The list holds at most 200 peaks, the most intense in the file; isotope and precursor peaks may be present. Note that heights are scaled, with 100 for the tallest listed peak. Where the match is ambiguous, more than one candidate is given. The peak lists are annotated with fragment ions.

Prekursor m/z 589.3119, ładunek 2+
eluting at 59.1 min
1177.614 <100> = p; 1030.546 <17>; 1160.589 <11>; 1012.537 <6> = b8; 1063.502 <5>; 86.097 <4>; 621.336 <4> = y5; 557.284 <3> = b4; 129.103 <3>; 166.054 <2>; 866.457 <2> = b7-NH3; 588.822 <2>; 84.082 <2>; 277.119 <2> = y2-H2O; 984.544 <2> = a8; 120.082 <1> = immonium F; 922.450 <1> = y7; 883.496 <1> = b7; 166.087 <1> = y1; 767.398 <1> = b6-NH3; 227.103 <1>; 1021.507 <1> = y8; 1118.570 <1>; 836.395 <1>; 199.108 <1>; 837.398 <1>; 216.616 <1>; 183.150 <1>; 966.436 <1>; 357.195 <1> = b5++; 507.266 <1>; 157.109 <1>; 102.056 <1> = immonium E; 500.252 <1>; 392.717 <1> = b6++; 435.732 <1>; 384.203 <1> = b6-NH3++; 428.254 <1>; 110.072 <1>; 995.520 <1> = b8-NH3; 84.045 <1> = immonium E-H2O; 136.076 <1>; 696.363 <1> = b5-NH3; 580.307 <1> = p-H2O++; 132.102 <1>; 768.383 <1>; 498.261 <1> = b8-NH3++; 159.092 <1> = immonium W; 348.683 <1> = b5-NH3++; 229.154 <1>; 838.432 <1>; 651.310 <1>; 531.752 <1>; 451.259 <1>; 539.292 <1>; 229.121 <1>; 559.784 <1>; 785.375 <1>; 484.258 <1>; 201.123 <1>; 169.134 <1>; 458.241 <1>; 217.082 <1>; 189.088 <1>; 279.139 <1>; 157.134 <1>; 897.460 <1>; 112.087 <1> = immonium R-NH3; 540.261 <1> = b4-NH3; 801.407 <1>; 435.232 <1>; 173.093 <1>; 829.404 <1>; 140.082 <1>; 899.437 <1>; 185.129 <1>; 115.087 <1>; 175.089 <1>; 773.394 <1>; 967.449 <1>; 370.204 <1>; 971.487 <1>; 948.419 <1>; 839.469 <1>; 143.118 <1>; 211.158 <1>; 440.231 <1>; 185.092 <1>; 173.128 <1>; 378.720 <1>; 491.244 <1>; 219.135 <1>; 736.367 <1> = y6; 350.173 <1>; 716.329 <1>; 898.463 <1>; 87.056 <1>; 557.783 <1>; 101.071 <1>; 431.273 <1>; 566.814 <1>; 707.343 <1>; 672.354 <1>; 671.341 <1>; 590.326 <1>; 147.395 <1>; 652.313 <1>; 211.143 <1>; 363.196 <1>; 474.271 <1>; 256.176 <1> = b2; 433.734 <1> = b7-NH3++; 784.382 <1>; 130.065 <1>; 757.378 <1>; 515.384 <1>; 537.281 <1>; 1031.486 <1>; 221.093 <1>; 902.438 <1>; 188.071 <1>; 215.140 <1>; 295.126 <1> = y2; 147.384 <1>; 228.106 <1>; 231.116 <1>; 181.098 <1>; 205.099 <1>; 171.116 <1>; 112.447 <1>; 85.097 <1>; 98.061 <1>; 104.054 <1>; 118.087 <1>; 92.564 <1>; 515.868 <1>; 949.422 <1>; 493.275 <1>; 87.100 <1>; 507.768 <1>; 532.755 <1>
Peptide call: RVWDRAVEF
Confidence in the match: 90%
PTMs: none | Elemental formula: C54H80N16O14 | Calculated mass: 1176.6040 Da | Bonds covered: 8 of 8 | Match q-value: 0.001 | Protein: LEM domain-containing protein 2 (LEMD2, Q8NC56) | Residues: 459-467 | Protein's organism: Homo sapiens | Neutral mass: 1176.609 Da

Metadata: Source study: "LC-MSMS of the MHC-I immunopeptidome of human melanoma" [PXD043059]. The sample under study is from Homo sapiens. Experimental condition: extract: MHC class I immunoprecipitated peptides. No protease step here; the peptides were measured undigested. MS/MS acquired on orbitrap.